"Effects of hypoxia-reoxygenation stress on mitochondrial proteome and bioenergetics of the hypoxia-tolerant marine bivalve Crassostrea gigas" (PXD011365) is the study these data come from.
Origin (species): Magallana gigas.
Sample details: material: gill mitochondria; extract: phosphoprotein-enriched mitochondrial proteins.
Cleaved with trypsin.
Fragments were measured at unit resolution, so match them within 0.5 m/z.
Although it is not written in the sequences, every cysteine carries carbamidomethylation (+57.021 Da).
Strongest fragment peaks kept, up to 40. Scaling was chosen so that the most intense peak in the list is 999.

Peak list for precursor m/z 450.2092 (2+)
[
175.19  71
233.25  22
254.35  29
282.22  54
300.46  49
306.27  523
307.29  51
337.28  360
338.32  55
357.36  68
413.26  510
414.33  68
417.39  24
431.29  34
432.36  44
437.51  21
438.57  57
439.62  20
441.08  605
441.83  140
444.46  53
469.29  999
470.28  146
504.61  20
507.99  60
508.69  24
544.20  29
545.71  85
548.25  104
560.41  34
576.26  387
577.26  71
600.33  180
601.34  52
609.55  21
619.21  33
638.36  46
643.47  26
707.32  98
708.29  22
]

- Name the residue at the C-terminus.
  R = arginine.

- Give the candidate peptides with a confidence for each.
  EGLMYMR (99%)

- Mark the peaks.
  175.19 y1+ | 282.22 b3-H2O+ | 306.27 y2+ | 413.26 b4-H2O+ | 414.33 b4-H2O+ M+1 | 431.29 b4+ | 441.08 prec-H2O++ | 469.29 y3+ | 470.28 y3+ M+1 | 576.26 b5-H2O+ | 577.26 b5-H2O+ M+1 | 600.33 y4+ | 601.34 y4+ M+1 | 707.32 b6-H2O+ | 708.29 b6-H2O+ M+1

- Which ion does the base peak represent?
  That peak, m/z 469.29, is y3+: the last 3 residues (YMR), charge 1+.

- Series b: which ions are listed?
  b4.

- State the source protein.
  peptidylprolyl isomerase (A0A8W8I0U9), residues 415 to 421; the same sequence is also encoded elsewhere (other genes: 4).